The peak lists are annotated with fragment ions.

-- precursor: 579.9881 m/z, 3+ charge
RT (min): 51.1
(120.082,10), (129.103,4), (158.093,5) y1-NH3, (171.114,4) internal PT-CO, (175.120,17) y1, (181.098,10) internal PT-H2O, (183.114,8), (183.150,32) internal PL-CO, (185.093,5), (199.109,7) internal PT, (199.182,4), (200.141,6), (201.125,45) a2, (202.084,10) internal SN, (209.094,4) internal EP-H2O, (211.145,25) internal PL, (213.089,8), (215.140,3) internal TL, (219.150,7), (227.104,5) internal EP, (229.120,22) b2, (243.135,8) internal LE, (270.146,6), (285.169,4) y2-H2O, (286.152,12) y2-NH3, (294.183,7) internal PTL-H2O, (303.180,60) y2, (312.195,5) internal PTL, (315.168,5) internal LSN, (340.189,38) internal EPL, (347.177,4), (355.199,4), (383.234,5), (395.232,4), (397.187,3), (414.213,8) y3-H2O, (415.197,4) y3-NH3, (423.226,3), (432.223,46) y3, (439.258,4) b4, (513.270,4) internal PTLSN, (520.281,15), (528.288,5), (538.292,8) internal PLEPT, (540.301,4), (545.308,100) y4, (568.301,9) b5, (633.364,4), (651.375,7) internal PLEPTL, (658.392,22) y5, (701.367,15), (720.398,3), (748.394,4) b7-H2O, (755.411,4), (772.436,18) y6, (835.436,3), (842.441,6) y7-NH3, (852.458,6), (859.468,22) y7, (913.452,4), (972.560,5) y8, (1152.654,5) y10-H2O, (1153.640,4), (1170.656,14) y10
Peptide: VEPLEPTLSNIIEQR 99%
Modified residues: none
Formula: C76H128N20O26
Calculated monoisotopic mass: 1736.9309 Da
Explained intensity: 80%
Bond coverage: 11 of 14
Source protein: ATPase GET3 (GET3, O43681)
Residues: 21-35
Taxon: Homo sapiens
Neutral mass: 1736.942 Da
Order taken from the database: V1-E2, P3-L4, P6-T7

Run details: The sample material stems from Homo sapiens. How were the ions fragmented? By HCD.